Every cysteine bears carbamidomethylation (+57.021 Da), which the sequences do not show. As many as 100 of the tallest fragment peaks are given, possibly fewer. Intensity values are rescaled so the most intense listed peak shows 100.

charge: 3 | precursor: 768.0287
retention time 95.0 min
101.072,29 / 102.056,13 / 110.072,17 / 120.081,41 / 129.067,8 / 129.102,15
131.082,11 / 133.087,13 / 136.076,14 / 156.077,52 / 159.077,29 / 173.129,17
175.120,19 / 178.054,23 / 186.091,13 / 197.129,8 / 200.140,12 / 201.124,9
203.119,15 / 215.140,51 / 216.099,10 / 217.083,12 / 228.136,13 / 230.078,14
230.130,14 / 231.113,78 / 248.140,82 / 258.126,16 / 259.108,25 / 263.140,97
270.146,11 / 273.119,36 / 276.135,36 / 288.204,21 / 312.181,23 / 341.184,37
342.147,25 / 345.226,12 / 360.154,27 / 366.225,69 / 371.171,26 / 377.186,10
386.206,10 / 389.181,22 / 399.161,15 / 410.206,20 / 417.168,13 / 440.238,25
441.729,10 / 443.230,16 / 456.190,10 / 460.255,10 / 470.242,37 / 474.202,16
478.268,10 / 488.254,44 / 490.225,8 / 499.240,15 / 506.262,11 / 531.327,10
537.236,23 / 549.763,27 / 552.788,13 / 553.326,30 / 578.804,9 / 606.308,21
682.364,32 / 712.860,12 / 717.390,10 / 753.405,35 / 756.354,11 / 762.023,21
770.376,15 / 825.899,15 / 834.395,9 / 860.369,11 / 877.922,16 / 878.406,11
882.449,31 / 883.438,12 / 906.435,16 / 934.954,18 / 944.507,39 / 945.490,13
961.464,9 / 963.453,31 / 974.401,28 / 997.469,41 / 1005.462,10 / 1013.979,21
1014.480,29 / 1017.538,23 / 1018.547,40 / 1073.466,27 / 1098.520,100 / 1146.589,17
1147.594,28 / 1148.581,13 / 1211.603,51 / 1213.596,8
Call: QFTGGGSQDNVITDEAELQRH
How sure: 99%
Elemental formula: C95H148N30O37
Theoretical neutral mass: 2301.0622 Da
Error: +0.9 ppm
Backbone bonds with an ion: 18 of 20
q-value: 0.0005
Measured neutral mass: 2301.064 Da
Fragment matches:
156.077	y1
312.181	y2
440.238	y3
553.326	y4
682.364	y5
753.405	y6
882.449	y7
441.729	y7++
997.469	y8
499.240	y8++
1098.520	y9
549.763	y9++
1211.603	y10
606.308	y10++
712.860	y12++
770.376	y13++
834.395	y14++
877.922	y15++
906.435	y16++
934.954	y17++
963.453	y18++
1013.979	y19++
276.135	b2
377.186	b3
825.899	y14-NH3++
1005.462	y19-NH3++
258.126	b2-H2O
259.108	b2-NH3
360.154	b3-NH3
474.202	b5-NH3
860.369	b9-H2O
974.401	b10-H2O
1073.466	b11-H2O
101.072	a1
248.140	a2
762.023	precursor-H2O+++
131.082	int TG-CO
159.077	int TG
197.129	int IT-H2O
215.140	int IT
216.099	int SQ
217.083	int TD
230.078	int DN
273.119	int GSQ
102.056	Imm-E
110.072	Imm-H
120.081	Imm-F
1014.480	y19++ isotope

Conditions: Species of origin: Marchantia polymorpha. Digested with trypsin. Acquired on Q Exactive with HCD.